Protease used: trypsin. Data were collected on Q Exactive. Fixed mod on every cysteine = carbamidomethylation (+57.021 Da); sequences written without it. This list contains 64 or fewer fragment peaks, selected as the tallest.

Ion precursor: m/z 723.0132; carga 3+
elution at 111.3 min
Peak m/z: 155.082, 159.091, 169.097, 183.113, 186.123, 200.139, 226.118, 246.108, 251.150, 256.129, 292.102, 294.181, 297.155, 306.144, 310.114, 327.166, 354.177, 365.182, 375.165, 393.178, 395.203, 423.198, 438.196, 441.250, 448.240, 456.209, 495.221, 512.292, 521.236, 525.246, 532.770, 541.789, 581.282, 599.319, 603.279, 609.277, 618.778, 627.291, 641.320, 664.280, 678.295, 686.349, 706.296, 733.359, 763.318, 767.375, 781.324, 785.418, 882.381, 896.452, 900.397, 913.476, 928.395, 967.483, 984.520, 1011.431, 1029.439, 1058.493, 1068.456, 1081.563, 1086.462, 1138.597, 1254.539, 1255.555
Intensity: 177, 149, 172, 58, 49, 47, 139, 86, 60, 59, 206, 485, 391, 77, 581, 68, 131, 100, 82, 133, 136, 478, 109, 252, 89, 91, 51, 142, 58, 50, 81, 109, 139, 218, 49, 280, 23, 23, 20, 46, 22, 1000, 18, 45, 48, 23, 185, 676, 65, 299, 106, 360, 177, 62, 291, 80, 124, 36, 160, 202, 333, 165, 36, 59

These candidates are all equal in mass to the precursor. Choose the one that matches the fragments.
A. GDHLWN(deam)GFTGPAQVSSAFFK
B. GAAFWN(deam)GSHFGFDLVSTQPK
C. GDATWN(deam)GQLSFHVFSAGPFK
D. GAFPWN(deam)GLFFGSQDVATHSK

GDHLWN(deam)GFTGPAQVSSAFFK, labeled A. Match counts for b and y ions: 16 for A, 0 for B, 1 for C and 0 for D.

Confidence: 95%
Peak labels: GP internal = 155.082 | imm W = 159.091 | PA internal = 169.097 | GPA internal = 226.118 | SSA internal = 246.108 | HL internal = 251.150 | TGP internal = 256.129 | b3-H2O = 292.102 | y2 = 294.181 | PAQ internal = 297.155 | GFT internal = 306.144 | b3 = 310.114 | TGPA internal = 327.166 | GPAQ internal = 354.177 | SSAF internal = 393.178 | a4 = 395.203 | b4 = 423.198 | y3 = 441.250 | y8-H2O++ = 448.240 | y10-NH3++ = 532.770 | a5 = 581.282 | y5 = 599.319 | b5 = 609.277 | b12-H2O++ = 618.778 | y6 = 686.349 | b6-H2O = 706.296 | b7-H2O = 763.318 | b7 = 781.324 | y7 = 785.418 | y8-NH3 = 896.452 | a8 = 900.397 | y8 = 913.476 | b8 = 928.395 | y9-NH3 = 967.483 | y9 = 984.520 | b9-H2O = 1011.431 | b9 = 1029.439 | b10-H2O = 1068.456 | y10 = 1081.563 | b10 = 1086.462 | y11 = 1138.597